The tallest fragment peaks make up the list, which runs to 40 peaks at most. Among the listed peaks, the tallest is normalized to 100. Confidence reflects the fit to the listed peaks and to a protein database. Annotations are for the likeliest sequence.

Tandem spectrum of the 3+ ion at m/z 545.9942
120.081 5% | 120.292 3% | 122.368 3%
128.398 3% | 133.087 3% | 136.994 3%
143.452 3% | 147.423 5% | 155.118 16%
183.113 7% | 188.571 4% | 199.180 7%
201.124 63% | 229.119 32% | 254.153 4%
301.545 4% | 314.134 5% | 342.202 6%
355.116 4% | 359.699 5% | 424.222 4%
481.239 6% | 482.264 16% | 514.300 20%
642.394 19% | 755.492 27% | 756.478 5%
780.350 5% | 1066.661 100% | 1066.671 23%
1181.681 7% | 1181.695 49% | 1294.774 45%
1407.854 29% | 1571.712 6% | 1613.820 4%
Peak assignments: 514.30 is y4 | 642.39 is y5 | 1066.66 is y9 | 1181.70 is y10 | 1294.77 is y11 | 1407.85 is y12 | 229.12 is b2 | 342.20 is b3 | 201.12 is a2 | 314.13 is int. DPT
Candidate: DLIIDPTLIKPLER (99%)
Modifications: none
Monoisotopic mass: 1634.9607 Da
Mass error: +0.0 ppm
Explained intensity: 67%
Cleavages seen: 6 of 13
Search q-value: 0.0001
Precursor neutral mass: 1634.961 Da
Order taken from the database: D1-L2, P6-I9, P11-R14

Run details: The study covers Spodoptera frugiperda and Trichoplusia ni. Conditions of this sample: strain: High Five; material: cells; extract: tryptic peptides, high pH reversed-phase prefractionated; method: MaxQuant Andromeda peak list, HCD FTMS. For digestion, trypsin was used. The software merged each recognised isotope cluster into one peak at charge 1.